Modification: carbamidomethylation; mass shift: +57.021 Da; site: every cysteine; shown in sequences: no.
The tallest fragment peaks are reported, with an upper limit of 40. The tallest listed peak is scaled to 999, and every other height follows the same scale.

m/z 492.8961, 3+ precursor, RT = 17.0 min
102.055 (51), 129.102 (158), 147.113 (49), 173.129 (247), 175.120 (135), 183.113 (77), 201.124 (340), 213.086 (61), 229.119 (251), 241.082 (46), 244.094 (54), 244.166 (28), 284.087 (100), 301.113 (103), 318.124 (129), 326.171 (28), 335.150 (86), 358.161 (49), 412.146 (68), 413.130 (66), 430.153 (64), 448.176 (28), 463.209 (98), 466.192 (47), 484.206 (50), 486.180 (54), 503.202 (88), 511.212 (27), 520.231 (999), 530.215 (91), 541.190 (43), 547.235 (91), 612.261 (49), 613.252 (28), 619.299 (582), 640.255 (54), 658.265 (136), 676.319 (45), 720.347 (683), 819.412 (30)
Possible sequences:
- VEEGDQVTVGQCR, confident
Molecular formula: C58H97N19O24S; Precursor mass error: -0.7 ppm; Share of listed intensity explained: 73%; Bonds covered: 10 of 12; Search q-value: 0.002; Species: Sordaria macrospora; Stretches of unproven order: V1-E2, G4-D5
Explained peaks: y1 = 175.12, y2 = 335.15, y3 = 463.21, y4 = 520.23, y5 = 619.30, y6 = 720.35, y7 = 819.41, b2 = 229.12, b3 = 358.16, b5 = 530.22, b6 = 658.27, y2-NH3 = 318.12, y4-NH3 = 503.20, b6-H2O = 640.26, a2 = 201.12, int. DQ = 244.09, int. GDQ = 301.11, immonium E = 102.06

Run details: The origin of the sample is Sordaria macrospora. Experimental condition: genotype: wild type; medium: SWG medium. Enzyme used for proteolysis: trypsin. Instrument = Q Exactive HF; fragmentation = HCD.